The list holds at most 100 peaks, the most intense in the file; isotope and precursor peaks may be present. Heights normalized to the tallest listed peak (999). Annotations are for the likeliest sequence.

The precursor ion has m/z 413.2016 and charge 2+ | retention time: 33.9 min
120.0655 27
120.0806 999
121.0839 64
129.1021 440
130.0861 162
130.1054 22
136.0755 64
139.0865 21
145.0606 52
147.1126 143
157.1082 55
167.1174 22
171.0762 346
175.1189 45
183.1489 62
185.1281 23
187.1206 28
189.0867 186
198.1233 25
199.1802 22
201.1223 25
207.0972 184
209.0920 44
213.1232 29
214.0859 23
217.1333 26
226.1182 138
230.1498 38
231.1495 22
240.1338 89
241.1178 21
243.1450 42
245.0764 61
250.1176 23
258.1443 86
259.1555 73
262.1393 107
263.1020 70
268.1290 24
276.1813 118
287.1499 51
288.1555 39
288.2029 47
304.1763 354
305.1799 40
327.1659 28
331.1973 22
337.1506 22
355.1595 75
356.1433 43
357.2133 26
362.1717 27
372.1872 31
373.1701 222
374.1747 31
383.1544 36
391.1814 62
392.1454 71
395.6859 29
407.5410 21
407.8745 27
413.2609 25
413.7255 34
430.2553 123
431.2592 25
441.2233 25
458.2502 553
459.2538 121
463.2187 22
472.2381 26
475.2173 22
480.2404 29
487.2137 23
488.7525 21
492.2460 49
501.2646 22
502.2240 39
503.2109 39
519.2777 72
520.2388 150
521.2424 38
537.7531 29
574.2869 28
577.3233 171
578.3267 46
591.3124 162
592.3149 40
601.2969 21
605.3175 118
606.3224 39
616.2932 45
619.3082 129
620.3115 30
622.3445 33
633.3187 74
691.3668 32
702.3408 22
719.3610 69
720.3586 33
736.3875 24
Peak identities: 207.0972 = y2 +TS, 258.1443 = b2 +KE, 373.1701 = b3 +D, 520.2388 = b4 +F, 619.3082 = b5 +V, 189.0867 = y2-H2O, 288.1555 = y3-H2O, 240.1338 = b2-H2O, 241.1178 = b2-NH3, 355.1595 = b3-H2O, 356.1433 = b3-NH3, 502.2240 = b4-H2O, 503.2109 = b4-NH3, 601.2969 = b5-H2O, 702.3408 = b6-H2O, 230.1498 = a2, 492.2460 = a4, 591.3124 = a5, 362.1717 = internal DFV, 392.1454 = internal EDF, 463.2187 = internal DFVT, 120.0806 = F immonium, 121.0839 = F immonium isotope, 374.1747 = b3 isotope, 521.2424 = b4 isotope, 592.3149 = a5 isotope, 620.3115 = b5 isotope
Suggested sequence: KEDFVTS
Est. probability: 0.90
Molecular formula: C36H56N8O14; Monoisotopic mass: 824.3916 Da; Bond coverage: 4 of 6; Protein match: Pyruvate dehydrogenase E1 component subunit alpha (AXG93_1052s1020, A0A176VU04); Residues: 139-145; Organism: Marchantia polymorpha; Peptide ends: one end was not made by the enzyme

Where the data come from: The origin of the sample is Marchantia polymorpha. The protease here was trypsin. Acquired on Orbitrap Exploris 480 with HCD.